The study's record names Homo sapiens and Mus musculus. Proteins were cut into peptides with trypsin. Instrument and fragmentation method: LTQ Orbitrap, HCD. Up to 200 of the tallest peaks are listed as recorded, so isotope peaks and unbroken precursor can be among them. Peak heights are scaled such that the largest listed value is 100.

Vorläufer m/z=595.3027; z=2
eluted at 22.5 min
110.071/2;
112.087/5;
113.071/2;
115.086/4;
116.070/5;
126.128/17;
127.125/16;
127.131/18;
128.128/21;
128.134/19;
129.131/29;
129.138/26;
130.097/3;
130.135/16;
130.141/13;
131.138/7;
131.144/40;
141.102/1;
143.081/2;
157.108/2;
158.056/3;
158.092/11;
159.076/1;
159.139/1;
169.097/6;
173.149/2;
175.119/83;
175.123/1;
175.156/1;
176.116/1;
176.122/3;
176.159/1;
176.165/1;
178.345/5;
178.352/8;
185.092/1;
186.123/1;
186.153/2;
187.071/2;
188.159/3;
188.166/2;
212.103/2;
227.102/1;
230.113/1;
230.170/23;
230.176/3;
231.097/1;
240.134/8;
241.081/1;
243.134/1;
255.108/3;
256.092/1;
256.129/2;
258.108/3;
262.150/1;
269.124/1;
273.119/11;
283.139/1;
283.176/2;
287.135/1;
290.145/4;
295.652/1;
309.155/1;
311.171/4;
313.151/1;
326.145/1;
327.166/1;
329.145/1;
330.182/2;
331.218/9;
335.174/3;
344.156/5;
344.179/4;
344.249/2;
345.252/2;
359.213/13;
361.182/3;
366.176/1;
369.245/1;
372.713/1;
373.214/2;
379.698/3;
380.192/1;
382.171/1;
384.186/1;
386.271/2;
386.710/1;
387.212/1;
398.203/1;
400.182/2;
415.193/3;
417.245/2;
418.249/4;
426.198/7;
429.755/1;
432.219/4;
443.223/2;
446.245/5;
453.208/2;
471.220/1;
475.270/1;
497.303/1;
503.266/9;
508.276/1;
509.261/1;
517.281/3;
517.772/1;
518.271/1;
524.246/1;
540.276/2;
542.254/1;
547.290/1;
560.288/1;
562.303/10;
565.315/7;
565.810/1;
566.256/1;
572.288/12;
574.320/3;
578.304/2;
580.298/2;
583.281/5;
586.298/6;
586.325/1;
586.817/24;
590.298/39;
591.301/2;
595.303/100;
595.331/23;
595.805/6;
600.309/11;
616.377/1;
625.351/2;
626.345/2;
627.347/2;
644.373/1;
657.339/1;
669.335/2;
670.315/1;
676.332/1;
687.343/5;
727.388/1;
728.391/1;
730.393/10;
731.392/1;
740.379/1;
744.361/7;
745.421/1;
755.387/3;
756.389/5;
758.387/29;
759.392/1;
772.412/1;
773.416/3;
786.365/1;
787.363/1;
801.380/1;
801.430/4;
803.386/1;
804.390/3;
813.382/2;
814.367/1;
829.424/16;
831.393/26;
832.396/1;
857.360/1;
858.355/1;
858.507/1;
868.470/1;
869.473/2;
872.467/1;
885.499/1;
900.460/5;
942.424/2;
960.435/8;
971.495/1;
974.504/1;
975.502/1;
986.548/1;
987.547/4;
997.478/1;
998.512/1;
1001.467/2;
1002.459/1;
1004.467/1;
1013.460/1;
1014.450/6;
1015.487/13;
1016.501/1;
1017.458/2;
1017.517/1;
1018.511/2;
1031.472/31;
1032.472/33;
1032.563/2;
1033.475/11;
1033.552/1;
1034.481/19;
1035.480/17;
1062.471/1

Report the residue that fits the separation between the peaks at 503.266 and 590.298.
The gap equals 87.032 and corresponds to serine (S), which has a residue mass of 87.032.

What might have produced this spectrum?
(tmt)-ESGSPAAADR (99%)

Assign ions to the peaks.
595.303 (precursor²⁺), 175.119 (y1), 131.144 (reporter ion), 590.298 (b4), 129.131 (reporter ion), 758.387 (b6), 831.393 (y9), 129.138 (reporter ion), 230.170 (cleaved tag), 128.128 (reporter ion), 128.134 (reporter ion), 127.131 (reporter ion), 126.128 (reporter ion), 130.135 (reporter ion), 127.125 (reporter ion), 829.424 (b7), 359.213 (b1), 130.141 (reporter ion), 1015.487 (b9), 572.288 (b4-H2O), 273.119 (y2-NH3), 158.092 (y1-NH3), 600.309 (y6), 562.303 (a4), 730.393 (a6), 331.218 (a1), 503.266 (b3), 240.134 (internal-PAA), 131.138 (reporter ion), 426.198 (internal-PAAAD), 744.361 (y8), 595.805 (precursor²⁺ 13C), 169.097 (internal-PA), 586.298 (precursor-H2O²⁺), 446.245 (b2), 583.281 (y6-NH3), 900.460 (b8), 112.087 (R-NH3 immonium), 344.156 (y3-NH3), 687.343 (b5), 801.430 (a7), 311.171 (internal-PAAA), 432.219 (y4), 418.249 (a2), 115.086 (internal-AA-CO), 290.145 (y2), 415.193 (y4-NH3), 258.108 (internal-AAD), 361.182 (y3), 669.335 (b5-H2O), 157.108 (y1-H2O), 143.081 (internal-AA), 256.129 (internal-SPA), 813.382 (y9-H2O), 187.071 (internal-AD), 591.301 (b4 13C), 997.478 (b9-H2O), 329.145 (internal-SGSP), 327.166 (internal-SPAA), 141.102 (internal-PA-CO), 740.379 (b6-H2O), 832.396 (y9 13C), 814.367 (y9-NH3), 185.092 (internal-SP), 670.315 (y7-NH3), 313.151 (internal-GSPA), 159.076 (internal-AD-CO), 759.392 (b6 13C), 475.270 (a3), 872.467 (a8), 731.392 (a6 13C)

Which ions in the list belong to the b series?
b1, b2, b3, b4, b5, b6, b7, b8 and b9.

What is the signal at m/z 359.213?
m/z: 359.213 | Ion: b1 | Description: the first residue (E), charge 1+

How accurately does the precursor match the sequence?
Computed m/z 595.3042, giving -2.5 ppm error.

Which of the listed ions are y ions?
y1, y2, y3, y4, y6, y8 and y9.